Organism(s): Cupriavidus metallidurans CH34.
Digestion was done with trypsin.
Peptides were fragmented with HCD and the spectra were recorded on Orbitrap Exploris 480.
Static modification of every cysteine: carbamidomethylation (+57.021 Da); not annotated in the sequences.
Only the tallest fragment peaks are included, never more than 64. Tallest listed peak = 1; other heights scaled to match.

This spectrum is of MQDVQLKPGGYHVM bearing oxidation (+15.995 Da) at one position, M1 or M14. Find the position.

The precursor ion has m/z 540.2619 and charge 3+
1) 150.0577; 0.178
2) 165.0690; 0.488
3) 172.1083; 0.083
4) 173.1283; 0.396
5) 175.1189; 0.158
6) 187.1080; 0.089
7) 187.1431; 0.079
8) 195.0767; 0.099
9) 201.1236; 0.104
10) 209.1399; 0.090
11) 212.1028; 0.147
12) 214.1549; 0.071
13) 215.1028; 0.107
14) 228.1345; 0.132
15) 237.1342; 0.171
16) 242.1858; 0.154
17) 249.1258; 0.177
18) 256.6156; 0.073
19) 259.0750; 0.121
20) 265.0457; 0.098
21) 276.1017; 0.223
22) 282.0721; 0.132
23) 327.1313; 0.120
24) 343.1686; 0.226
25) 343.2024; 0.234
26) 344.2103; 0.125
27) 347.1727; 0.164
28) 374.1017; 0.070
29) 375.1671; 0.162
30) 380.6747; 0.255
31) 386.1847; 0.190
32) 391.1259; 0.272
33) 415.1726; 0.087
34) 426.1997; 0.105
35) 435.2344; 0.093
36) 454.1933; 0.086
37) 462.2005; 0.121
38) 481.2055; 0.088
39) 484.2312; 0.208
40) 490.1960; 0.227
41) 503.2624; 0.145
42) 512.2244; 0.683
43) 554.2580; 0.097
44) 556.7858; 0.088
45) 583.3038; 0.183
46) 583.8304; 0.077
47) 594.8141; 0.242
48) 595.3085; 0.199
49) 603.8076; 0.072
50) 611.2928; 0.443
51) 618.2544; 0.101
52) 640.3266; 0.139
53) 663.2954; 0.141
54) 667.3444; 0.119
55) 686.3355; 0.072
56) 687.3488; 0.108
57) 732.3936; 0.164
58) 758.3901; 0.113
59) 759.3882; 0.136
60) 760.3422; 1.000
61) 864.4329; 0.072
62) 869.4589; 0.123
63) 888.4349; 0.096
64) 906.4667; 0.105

M1 is the modified position, so the peptide reads M(+15.99)QDVQLKPGGYHVM. The site that agrees with y7²⁺ at 380.6747, b3 at 391.1259 and y7 at 760.3422 is M1 and not M14.

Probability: 99%
Interpreted peaks:
ion	m/z
y1	150.0577
y2	249.1258
y3	386.1847
y6	663.2954
y7	760.3422
y7²⁺	380.6747
y8	888.4349
b2	276.1017
b3	391.1259
b4	490.1960
b5	618.2544
y10-NH3²⁺	556.7858
b2-CH4SO	212.1028
b2-NH3	259.0750
b3-CH4SO	327.1313
b3-NH3	374.1017
b4-CH4SO	426.1997
b5-CH4SO	554.2580
a4	462.2005
int(PGGY)	375.1671
int(GGYH)	415.1726
int(PGGYH)	512.2244
int(PGGYHV)	611.2928